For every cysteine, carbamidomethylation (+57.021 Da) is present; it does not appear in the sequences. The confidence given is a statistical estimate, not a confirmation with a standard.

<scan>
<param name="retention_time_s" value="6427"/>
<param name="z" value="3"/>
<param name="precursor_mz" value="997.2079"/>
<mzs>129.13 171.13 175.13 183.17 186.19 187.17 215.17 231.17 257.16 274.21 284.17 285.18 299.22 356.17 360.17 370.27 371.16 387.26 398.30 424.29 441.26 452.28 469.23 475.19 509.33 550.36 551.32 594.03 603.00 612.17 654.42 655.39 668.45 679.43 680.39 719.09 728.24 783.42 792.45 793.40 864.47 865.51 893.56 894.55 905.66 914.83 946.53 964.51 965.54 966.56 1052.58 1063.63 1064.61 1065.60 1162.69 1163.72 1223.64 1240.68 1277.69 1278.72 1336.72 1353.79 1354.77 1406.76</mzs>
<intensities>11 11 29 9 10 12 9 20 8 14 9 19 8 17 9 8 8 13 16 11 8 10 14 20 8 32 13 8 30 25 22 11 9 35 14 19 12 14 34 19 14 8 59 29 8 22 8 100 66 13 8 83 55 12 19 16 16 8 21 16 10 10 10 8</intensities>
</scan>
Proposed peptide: LGLNAGKPITSSTLTEEDVVATIEYLVR
Estimated probability: 0.99
Other candidates: nothing close
Formula: C132H221N33O45 | Theoretical neutral mass: 2988.6019 Da | Precursor mass error: -0.0 ppm | Intensity explained: 73% | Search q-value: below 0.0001 | Protein match: DNA-directed RNA polymerase subunit beta (rpoB, P60281) | Protein positions: 311-338 | Species: Mycolicibacterium smegmatis | Residues whose order the peaks leave open: L1-G2, G6-K7, P8-I9, T10-S11, S12-T13, L14-T15
Peak assignments:
964.51  y8
1063.63  y9
893.56  y7
1064.61  y9 isotope
679.43  y5
792.45  y6
550.36  y4
894.55  y7 isotope
175.13  y1
914.83  b18++
654.42  b7
1277.69  y11
719.09  b15-H2O++
793.40  y6 isotope
1162.69  y10
1278.72  y11 isotope
1163.72  y10 isotope
398.30  b4
1223.64  b13-NH3 or y22-H2O++
274.21  y2
680.39  y5 isotope
864.47  b9
783.42  b16-H2O++
469.23  b5
551.32  y4 isotope
387.26  y3
728.24  b15++
655.39  b7 isotope
171.13  b2
1336.72  b14-NH3
1353.79  b14 or y25++
452.28  b5-NH3
668.45  b14-H2O++
284.17  b3
1240.68  b13
1406.76  y12
370.27  y3-NH3 or a4
905.66  b18-H2O++
865.51  b9 isotope
257.16  y2-NH3
946.53  y8-H2O
509.33  b6-NH3
1052.58  b11
441.26  a5

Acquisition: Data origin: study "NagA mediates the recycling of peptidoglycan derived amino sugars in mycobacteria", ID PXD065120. Origin (species): Mycolicibacterium smegmatis. Enzymatic digestion was performed using trypsin. Mass spectrometer: Orbitrap Fusion. Expect fragment mass errors of up to 0.5 m/z.